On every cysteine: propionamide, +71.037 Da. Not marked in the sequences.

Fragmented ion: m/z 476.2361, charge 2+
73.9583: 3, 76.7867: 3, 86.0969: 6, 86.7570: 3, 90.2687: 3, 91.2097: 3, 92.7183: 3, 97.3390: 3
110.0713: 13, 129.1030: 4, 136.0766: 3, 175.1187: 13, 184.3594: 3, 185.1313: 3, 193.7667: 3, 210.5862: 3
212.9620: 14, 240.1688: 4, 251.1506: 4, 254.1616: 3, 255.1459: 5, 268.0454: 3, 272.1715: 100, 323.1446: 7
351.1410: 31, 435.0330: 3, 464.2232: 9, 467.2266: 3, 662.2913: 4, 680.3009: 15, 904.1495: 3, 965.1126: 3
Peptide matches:
1) (fo)-NAHITDPR, probable, 85%
Error: +0.7 ppm
Matched intensity: 76%
Bond coverage: 4 of 7
Neutral mass: 950.458 Da
Annotated peaks:
73.9583: 3 unassigned, 76.7867: 3 unassigned, 86.0969: 6 imm. L/I, 86.7570: 3 unassigned, 90.2687: 3 unassigned, 91.2097: 3 unassigned, 92.7183: 3 unassigned, 97.3390: 3 unassigned
110.0713: 13 imm. H, 129.1030: 4 unassigned, 136.0766: 3 unassigned, 175.1187: 13 y1, 184.3594: 3 unassigned, 185.1313: 3 unassigned, 193.7667: 3 unassigned, 210.5862: 3 unassigned
212.9620: 14 unassigned, 240.1688: 4 unassigned, 251.1506: 4 internal HI, 254.1616: 3 y2-H2O, 255.1459: 5 y2-NH3, 268.0454: 3 unassigned, 272.1715: 100 y2, 323.1446: 7 a3
351.1410: 31 b3, 435.0330: 3 unassigned, 464.2232: 9 b4, 467.2266: 3 p-H2O++, 662.2913: 4 b6-H2O, 680.3009: 15 b6, 904.1495: 3 unassigned, 965.1126: 3 unassigned

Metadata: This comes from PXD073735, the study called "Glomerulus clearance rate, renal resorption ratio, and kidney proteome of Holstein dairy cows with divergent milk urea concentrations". The biological source of the sample is Bos taurus. Sample details: strain: German Holstein; material: kidney cortex and medulla; medium: total mixed ration, 15% crude protein. Protease: trypsin. Acquired on Q Exactive HF.